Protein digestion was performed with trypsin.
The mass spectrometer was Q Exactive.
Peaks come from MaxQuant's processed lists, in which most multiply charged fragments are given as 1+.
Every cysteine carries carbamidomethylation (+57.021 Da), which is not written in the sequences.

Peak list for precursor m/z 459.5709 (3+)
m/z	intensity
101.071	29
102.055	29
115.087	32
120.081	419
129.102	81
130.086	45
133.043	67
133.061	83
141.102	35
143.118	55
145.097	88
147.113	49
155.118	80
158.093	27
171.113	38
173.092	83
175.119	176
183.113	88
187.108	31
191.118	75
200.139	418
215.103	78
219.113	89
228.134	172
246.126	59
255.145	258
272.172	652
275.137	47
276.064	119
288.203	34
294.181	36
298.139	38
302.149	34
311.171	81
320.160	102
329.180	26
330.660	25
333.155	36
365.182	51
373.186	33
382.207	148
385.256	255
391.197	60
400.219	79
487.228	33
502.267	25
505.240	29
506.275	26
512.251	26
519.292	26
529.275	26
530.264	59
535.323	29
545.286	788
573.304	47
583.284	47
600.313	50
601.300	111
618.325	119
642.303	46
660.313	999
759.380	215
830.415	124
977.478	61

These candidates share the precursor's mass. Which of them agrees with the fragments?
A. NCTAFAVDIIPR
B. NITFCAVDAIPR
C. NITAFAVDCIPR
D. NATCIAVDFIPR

Answer: C
Matched b and y ions by option: 3 for A, 5 for B, 13 for C and 3 for D.

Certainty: almost certain, 99%
Peak assignments: 120.081 [F immonium]; 133.043 [C(cam) immonium]; 143.118 [AV-CO internal]; 145.097 [TA-CO internal]; 158.093 [y1-NH3]; 171.113 [AV internal]; 173.092 [TA internal]; 175.119 [y1]; 187.108 [VD-CO internal]; 191.118 [AF-CO internal]; 200.139 [a2]; 215.103 [VD internal]; 219.113 [AF internal]; 228.134 [b2]; 255.145 [y2-NH3]; 272.172 [y2]; 276.064 [DC internal]; 302.149 [TAF-H2O internal]; 311.171 [b3-H2O]; 320.160 [TAF internal]; 329.180 [b3]; 330.660 [y5(2+)]; 382.207 [b4-H2O]; 385.256 [y3]; 391.197 [TAFA internal]; 400.219 [b4]; 529.275 [b5-H2O]; 530.264 [b5-NH3]; 545.286 [y4]; 600.313 [b6-H2O]; 601.300 [b6-NH3]; 618.325 [b6]; 642.303 [y5-H2O]; 660.313 [y5]; 759.380 [y6]; 830.415 [y7]; 977.478 [y8]